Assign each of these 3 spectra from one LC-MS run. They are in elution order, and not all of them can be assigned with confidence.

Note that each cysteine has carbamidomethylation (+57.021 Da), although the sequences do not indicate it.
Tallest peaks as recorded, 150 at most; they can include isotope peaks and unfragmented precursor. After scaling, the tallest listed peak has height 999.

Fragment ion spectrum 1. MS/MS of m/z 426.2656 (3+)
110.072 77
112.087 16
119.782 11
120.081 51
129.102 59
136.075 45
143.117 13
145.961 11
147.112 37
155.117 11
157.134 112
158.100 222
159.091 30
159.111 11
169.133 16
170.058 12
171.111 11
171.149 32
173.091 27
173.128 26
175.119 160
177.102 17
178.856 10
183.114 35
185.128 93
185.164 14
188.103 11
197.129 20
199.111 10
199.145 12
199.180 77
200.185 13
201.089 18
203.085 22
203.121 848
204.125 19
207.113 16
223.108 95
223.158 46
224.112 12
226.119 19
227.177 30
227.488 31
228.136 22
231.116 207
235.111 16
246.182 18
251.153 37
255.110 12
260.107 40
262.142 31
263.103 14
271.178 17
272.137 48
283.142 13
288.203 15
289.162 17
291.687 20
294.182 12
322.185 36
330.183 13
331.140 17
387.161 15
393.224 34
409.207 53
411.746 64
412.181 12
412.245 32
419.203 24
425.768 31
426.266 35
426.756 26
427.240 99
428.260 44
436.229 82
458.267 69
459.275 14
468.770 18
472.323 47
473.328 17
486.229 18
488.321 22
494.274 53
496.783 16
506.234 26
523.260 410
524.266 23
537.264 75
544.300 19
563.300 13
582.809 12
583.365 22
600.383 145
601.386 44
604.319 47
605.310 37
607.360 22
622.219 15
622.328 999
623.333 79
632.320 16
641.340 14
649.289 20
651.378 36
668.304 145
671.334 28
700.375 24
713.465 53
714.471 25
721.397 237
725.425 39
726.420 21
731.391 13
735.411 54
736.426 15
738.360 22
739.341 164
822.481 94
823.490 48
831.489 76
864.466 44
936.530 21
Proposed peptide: IILNPPRPEVK picked at isotope +1
Est. probability: 55%
Also possible: -
Fragment assignments: 822.481 y7; 199.180 a2; 411.746 y7++; 129.102 y1-H2O; 823.490 y7 isotope; 725.425 y6; 147.112 y1; 412.245 y7++ isotope; 227.177 b2; 936.530 y8; 246.182 y2; 468.770 y8++; 112.087 imm(R-NH3); 200.185 a2 isotope

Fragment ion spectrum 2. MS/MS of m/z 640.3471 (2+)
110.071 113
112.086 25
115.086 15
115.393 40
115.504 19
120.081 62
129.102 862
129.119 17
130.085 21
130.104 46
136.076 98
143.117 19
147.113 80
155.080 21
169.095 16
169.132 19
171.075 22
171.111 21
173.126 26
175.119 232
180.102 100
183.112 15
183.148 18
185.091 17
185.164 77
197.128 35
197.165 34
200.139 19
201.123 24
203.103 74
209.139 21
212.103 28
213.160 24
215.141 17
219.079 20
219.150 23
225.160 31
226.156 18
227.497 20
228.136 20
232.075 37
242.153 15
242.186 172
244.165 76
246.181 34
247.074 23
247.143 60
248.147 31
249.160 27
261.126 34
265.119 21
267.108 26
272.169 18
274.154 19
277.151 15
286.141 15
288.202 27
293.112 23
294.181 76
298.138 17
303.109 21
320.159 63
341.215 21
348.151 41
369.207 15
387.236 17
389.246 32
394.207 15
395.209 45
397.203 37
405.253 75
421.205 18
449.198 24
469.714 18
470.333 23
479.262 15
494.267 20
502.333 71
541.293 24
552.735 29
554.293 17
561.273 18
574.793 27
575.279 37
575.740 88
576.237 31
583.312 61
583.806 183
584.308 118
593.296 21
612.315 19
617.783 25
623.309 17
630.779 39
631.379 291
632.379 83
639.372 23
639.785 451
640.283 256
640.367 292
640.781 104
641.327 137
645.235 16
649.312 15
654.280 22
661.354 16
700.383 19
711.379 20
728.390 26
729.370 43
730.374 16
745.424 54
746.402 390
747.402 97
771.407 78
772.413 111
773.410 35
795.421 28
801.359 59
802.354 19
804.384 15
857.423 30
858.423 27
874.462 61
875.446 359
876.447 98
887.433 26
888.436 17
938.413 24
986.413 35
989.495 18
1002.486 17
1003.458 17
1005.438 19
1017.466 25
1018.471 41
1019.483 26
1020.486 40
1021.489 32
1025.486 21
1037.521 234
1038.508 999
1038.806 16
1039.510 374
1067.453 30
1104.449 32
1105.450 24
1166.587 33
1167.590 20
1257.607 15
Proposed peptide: LKYEN[Deamidated]ELTLR
Est. probability: 99%
Also possible: -
Intensity explained: 40% | Bonds covered: 9 of 9
Fragment assignments: 1038.508 y8; 746.402 y6; 1039.510 y8 isotope; 875.446 y7; 631.379 y5; 175.119 y1; 583.806 y9++; 242.186 b2; 584.308 y9++ isotope; 876.447 y7 isotope; 136.076 imm(Y); 747.402 y6 isotope; 632.379 y5 isotope; 405.253 b3; 502.333 y4; 729.370 y6-NH3; 197.128 internal LT-H2O; 389.246 y3; 225.160 b2-NH3; 288.202 y2; 574.793 y9-H2O++; 728.390 y6-H2O; 112.086 imm(R-NH3); 293.112 internal YE; 265.119 internal YE-CO; 421.205 internal KYE; 215.141 internal LT; 387.236 b3-H2O; 730.374 y6-NH3 isotope; 649.312 b5

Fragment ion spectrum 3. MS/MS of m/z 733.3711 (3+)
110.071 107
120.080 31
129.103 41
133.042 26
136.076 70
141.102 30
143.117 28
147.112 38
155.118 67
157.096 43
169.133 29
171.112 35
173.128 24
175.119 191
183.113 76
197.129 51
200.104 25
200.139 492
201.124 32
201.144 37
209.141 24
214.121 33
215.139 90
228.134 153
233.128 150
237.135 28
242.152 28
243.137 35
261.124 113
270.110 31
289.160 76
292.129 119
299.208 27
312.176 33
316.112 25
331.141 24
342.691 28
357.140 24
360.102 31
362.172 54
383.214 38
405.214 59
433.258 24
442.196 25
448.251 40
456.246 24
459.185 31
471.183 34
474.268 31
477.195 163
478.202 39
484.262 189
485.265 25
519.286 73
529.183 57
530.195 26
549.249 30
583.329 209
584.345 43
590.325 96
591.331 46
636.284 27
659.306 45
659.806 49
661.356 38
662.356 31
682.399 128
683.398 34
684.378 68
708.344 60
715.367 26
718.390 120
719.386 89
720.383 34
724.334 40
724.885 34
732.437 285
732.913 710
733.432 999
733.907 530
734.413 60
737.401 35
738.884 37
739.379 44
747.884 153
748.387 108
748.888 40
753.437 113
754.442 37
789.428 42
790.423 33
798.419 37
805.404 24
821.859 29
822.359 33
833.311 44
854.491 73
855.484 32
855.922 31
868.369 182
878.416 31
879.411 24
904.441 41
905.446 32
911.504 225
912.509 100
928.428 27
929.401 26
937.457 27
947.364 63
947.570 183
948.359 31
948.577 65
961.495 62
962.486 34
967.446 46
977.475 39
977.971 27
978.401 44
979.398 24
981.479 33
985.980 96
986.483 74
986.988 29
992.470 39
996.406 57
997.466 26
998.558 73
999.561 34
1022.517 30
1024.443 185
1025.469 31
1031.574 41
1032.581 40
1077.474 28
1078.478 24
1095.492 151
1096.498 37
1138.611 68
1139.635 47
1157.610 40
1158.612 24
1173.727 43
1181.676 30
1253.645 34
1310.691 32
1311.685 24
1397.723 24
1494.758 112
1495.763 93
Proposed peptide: NIPYTDPSGN[Deamidated]NLGTAVVTAHR
Est. probability: 80%
Also possible: NIPYTDPSGNN[Deamidated]LGTAVVTAHR 15%
Positional isomers that this scan does not fully resolve.
Fragment assignments (first sequence): 200.139 a2; 911.504 y9; 583.329 y5; 175.119 y1; 484.262 y4; 477.195 internal PYTD; 228.134 b2; 747.884 y15++; 682.399 y6; 753.437 y7; 1494.758 y15; 748.387 y15++ isotope; 110.071 imm(H); 912.509 y9 isotope; 985.980 y19++; 1495.763 y15 isotope; 986.483 y19++ isotope; 854.491 y8; 136.076 imm(Y); 362.172 internal PYT; 739.379 y15-NH3++; 748.888 y15++ 2nd isotope; 977.475 y19-NH3++; 478.202 internal PYTD isotope; 383.214 y3; 738.884 y15-H2O++; 754.442 y7 isotope; 201.144 a2 isotope; 683.398 y6 isotope; 1253.645 y12; 471.183 internal PSGN[Deamidated]N; 312.176 y2; 1310.691 y13; 855.922 y17++; 986.988 y19++ 2nd isotope; 937.457 y18++; 977.971 y19-NH3++ isotope; 485.265 y4 isotope; 1311.685 y13 isotope; 1397.723 y14; 805.404 y16++; 357.140 internal DPSG

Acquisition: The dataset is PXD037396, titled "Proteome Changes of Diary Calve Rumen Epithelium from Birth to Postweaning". The origin of the sample is Bos taurus. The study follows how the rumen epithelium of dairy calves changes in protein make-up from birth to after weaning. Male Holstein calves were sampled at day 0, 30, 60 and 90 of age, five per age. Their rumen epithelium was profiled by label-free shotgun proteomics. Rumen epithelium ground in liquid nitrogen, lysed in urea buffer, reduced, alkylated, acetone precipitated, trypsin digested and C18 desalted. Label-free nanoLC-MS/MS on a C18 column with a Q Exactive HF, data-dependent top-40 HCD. Protease: trypsin. The measurements used Q Exactive HF as the mass spectrometer and HCD for fragmentation.